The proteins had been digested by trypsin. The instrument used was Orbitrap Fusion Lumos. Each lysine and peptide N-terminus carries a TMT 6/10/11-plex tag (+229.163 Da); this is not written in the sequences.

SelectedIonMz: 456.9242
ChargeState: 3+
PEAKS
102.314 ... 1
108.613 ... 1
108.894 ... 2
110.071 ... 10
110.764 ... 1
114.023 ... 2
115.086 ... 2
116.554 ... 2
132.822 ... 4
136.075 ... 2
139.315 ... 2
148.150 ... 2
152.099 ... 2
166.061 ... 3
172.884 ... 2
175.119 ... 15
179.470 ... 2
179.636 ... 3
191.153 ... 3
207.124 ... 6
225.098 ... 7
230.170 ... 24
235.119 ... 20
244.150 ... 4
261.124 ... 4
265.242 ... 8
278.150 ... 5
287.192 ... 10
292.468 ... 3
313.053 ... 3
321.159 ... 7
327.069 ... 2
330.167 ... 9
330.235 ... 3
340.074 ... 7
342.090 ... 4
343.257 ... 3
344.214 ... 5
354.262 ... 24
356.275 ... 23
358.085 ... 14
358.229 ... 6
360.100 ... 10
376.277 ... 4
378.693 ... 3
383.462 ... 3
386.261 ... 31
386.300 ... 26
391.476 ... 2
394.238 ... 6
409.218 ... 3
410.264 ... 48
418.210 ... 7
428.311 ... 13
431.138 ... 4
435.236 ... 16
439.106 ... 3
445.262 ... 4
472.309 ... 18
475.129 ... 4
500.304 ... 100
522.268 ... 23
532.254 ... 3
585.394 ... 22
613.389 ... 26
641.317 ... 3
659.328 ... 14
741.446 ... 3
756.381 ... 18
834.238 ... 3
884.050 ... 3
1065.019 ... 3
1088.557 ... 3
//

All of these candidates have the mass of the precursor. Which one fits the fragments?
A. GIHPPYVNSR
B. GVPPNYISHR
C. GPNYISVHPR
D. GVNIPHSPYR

It's D: GVNIPHSPYR. Matched ions (b and y): 2 for A, 3 for B, 2 for C and 11 for D.

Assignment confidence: near certain, 99%
Explained peaks:
- Imm-H, 110.07
- Imm-Y, 136.08
- y1, 175.12
- PH-CO internal, 207.12
- HS internal, 225.10
- cleaved tag, 230.17
- PH internal, 235.12
- PY internal, 261.12
- b1, 287.19
- y2-NH3, 321.16
- y5²⁺, 330.17
- y6²⁺, 378.69
- b2, 386.26
- y3-NH3, 418.21
- y3, 435.24
- a3, 472.31
- b3, 500.30
- y4, 522.27
- a4, 585.39
- b4, 613.39
- y5-H2O, 641.32
- y5, 659.33
- y6, 756.38